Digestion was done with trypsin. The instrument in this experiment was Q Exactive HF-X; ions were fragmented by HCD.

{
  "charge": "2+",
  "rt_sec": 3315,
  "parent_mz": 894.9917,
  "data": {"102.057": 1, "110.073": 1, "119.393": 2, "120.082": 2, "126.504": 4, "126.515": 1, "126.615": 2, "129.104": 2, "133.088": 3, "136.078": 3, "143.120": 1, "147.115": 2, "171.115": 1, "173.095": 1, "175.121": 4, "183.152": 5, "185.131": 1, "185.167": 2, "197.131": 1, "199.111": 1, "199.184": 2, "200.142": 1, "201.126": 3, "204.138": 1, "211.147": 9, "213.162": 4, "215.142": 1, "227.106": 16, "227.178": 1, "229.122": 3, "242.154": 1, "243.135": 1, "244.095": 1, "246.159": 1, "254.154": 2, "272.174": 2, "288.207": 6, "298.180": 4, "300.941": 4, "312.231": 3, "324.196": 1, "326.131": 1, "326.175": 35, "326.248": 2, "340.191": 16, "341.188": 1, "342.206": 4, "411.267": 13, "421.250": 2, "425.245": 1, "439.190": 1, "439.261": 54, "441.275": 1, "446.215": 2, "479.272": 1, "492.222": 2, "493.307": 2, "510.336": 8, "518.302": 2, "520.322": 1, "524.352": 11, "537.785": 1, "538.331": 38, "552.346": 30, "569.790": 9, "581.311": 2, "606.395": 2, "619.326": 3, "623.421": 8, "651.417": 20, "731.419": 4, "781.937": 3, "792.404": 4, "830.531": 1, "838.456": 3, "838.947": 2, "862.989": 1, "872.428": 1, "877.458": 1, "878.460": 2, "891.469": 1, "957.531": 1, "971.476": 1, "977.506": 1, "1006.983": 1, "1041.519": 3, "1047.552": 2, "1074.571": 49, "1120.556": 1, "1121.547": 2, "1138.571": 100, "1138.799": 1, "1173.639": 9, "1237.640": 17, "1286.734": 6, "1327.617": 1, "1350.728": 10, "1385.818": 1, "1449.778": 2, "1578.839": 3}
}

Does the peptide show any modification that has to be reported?
Modified: yes (oxidation on M9).

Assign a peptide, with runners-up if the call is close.
#1 IPEVLVPYM(ox)GGVTEIR | firm

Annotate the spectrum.
102.057 = immonium E, 136.078 = immonium Y, 175.121 = y1+, 183.152 = a2+, 185.167 = internal VL-CO, 197.131 = internal VP, 199.111 = internal PE-CO, 201.126 = internal VT, 211.147 = b2+, 213.162 = internal VL, 215.142 = internal EI-CO, 227.106 = internal PE, 229.122 = internal EV, 243.135 = internal EI, 288.207 = y2+, 312.231 = internal VLV, 324.196 = internal EVL-H2O, 326.175 = internal PEV, 340.191 = b3+, 342.206 = internal EVL, 411.267 = a4+, 421.250 = b4-H2O+, 439.261 = b4+, 441.275 = internal EVLV, 518.302 = y4+, 524.352 = a5+, 538.331 = internal PEVLV, 552.346 = b5+, 569.790 = y10++, 619.326 = y11++, 623.421 = a6+, 651.417 = b6+, 731.419 = y7+, 838.456 = y15++, 862.989 = precursor-CH4SO++, 878.460 = y8+, 1041.519 = y9+, 1074.571 = y10-CH4SO+, 1120.556 = y10-H2O+, 1121.547 = y10-NH3+, 1138.571 = y10+, 1173.639 = y11-CH4SO+, 1237.640 = y11+, 1286.734 = y12-CH4SO+, 1350.728 = y12+, 1578.839 = y14+

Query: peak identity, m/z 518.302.
mz=518.302; ion=y4+; description=the last 4 residues (TEIR), charge 1+

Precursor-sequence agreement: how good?
Calc. m/z 894.9819, error +11.0 ppm.

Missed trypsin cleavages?
No site was missed.